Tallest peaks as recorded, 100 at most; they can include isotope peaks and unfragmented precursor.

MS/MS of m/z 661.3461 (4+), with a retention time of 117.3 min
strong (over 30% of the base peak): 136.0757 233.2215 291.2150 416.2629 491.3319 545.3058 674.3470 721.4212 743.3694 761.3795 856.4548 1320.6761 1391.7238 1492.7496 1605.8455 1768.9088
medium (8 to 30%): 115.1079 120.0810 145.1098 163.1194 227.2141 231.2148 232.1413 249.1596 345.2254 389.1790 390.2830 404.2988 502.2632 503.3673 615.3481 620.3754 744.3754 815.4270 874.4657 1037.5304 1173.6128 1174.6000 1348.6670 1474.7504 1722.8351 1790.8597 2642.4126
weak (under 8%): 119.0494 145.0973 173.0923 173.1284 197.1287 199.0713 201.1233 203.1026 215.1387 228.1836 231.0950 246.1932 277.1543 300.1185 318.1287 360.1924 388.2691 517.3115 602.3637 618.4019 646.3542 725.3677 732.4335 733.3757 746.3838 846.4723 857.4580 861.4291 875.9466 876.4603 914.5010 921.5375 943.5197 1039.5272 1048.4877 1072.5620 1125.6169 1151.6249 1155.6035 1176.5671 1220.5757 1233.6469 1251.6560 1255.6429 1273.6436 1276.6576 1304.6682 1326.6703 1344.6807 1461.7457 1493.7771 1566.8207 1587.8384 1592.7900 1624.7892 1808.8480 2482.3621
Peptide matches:
* (itraq4)-SLAEESIYLTAFTESITESLK(itraq4) and a sodium ion in place of a proton (+21.982 Da), position not fixed by the fragments (high)
Precursor neutral mass: 2641.355 Da
Annotation: 115.1079 is reporter; 120.0810 is Imm-F; 136.0757 is Imm-Y; 145.0973 is internal-TA-CO; 145.1098 is intact tag; 173.0923 is internal-TA; 173.1284 is internal-SI-CO; 197.1287 is internal-LT-H2O; 201.1233 is internal-SI; 215.1387 is internal-LT; 232.1413 is b1; 249.1596 is internal-IY-CO; 277.1543 is internal-IY; 291.2150 is y1; 300.1185 is internal-TES-H2O; 318.1287 is internal-TES; 345.2254 is b2; 388.2691 is a3; 404.2988 is y2; 416.2629 is b3; 491.3319 is y3; 517.3115 is a4; 545.3058 is b4; 602.3637 is y4-H2O; 620.3754 is y4; 646.3542 is a5; 674.3470 is b5; 721.4212 is y5; 743.3694 is b6-H2O; 744.3754 is b6-H2O M+1; 761.3795 is b6; 846.4723 is a7; 856.4548 is b7-H2O; 857.4580 is b7-H2O M+1; 874.4657 is b7; 875.9466 is y14-H2O²⁺; 921.5375 is y7; 1037.5304 is b8; 1072.5620 is y8; 1155.6035 is y9-H2O; 1173.6128 is y9; 1233.6469 is b10-H2O; 1251.6560 is b10; 1320.6761 is y10; 1391.7238 is y11; 1474.7504 is y12-H2O; 1492.7496 is y12; 1587.8384 is y13-H2O; 1605.8455 is y13; 1768.9088 is y14; 1790.8597 is b15-H2O

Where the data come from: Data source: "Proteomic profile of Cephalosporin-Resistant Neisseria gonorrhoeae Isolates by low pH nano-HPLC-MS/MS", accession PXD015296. The biological source of the sample is Neisseria gonorrhoeae. Cleavage enzyme: trypsin. Acquisition was done on Q Exactive.